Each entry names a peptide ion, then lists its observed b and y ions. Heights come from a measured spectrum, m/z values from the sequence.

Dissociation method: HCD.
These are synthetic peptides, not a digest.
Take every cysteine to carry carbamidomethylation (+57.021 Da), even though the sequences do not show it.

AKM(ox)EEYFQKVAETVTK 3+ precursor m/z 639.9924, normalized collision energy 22
147.113	11	y1
200.139	29	b2
248.160	10	y2
347.175	3	b3
374.216	3	y7++
438.263	10	y8++
448.277	7	y4
458.199	4	b7++
476.217	1	b4
502.293	6	y9++
522.229	3	b8++
575.827	6	y10++
577.319	3	y5
586.276	10	b9++
605.260	12	b5
635.810	22	b10++
648.356	28	y6
657.359	22	y11++
671.329	6	b11++
721.880	7	y12++
735.850	7	b12++
747.425	29	y7
768.323	7	b6
786.401	24	y13++
835.908	6	b14++
859.919	100	y14++
875.520	10	y8
886.432	10	b15++
915.392	8	b7
1043.450	10	b8

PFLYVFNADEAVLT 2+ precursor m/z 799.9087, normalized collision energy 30
120.066	38	y1
233.150	100	y2
245.128	58	b2
358.213	62	b3
521.276	52	b4
620.344	91	b5
767.413	71	b6
881.456	14	b7
952.493	24	b8
1067.520	56	b9
1196.562	50	b10
1267.599	79	b11

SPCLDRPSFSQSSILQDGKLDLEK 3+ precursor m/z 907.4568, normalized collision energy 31
147.113	68	y1
185.092	29	b2
276.155	32	y2
345.123	18	b3
389.239	35	y3
504.266	18	y4
574.264	24	b10++
579.822	24	y10++
617.350	26	y5
638.293	53	b11++
681.809	38	b12++
725.325	38	b13++
729.335	35	b6
802.467	76	y7
902.438	21	b16++
913.420	26	b8
917.494	100	y8
1045.552	44	y9
1060.488	35	b9
1147.520	26	b10
1158.636	97	y10
1268.639	24	y22++
1271.721	18	y11
1358.753	18	y12
1562.727	26	b14

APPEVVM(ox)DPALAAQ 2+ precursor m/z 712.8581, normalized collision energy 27
147.076	100	y1
169.097	5	b2
218.114	65	y2
289.151	15	y3
395.193	3	b4
402.235	4	y4
494.261	8	b5
570.325	5	y6
593.329	8	b6
685.352	2	y7
740.365	8	b7
832.387	1	y8
855.392	17	b8
952.444	3	b9
1023.482	62	b10
1136.566	32	b11
1207.603	30	b12
1278.640	24	b13

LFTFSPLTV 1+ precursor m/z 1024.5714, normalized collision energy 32
219.134	41	y2
261.160	25	b2
332.218	7	y3
362.207	24	b3
429.271	100	y4
509.276	2	b4
516.303	26	y5
596.308	9	b5
693.361	5	b6
806.445	3	b7
907.492	2	b8

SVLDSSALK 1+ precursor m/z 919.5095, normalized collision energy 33
147.113	40	y1
187.108	67	b2
260.197	39	y2
300.192	29	b3
331.234	43	y3
415.219	50	b4
418.266	60	y4
502.251	29	b5
505.298	100	y5
589.283	20	b6
620.325	50	y6
660.320	18	b7
733.409	62	y7
773.404	17	b8

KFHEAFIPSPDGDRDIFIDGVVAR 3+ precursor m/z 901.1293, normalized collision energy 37
175.119	33	y1
246.156	5	y2
276.171	4	b2
345.224	4	y3
413.230	11	b3
501.314	100	y5
542.272	7	b4
613.309	7	b5
616.341	14	y6
630.857	27	y11++
716.881	79	y13++
729.425	5	y7
760.378	12	b6
822.921	7	y15++
866.437	4	y16++
873.462	8	b7
876.494	13	y8
914.963	68	y17++
971.505	16	y18++
989.578	16	y9
1045.039	20	y19++
1080.558	34	y20++
1104.605	9	y10
1145.079	22	y21++
1213.609	8	y22++
1441.675	3	b13

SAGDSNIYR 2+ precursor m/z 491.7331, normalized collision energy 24
159.076	39	b2
175.119	6	y1
216.098	5	b3
331.125	7	b4
338.182	12	y2
412.698	2	y7++
448.217	6	y8++
451.266	5	y3
565.309	7	y4
645.284	2	b7
652.341	23	y5
767.368	12	y6
824.390	100	y7
895.427	3	y8

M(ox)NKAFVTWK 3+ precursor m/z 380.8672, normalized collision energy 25
147.113	30	y1
217.624	7	y3++
262.086	4	b2
267.158	8	y4++
304.647	2	b5++
333.192	29	y2
340.692	4	y5++
390.181	9	b3
434.240	100	y3
440.258	4	y7++
461.218	27	b4
497.279	7	y8++
533.308	45	y4
608.286	29	b5
680.377	14	y5
707.354	1	b6
751.414	7	y6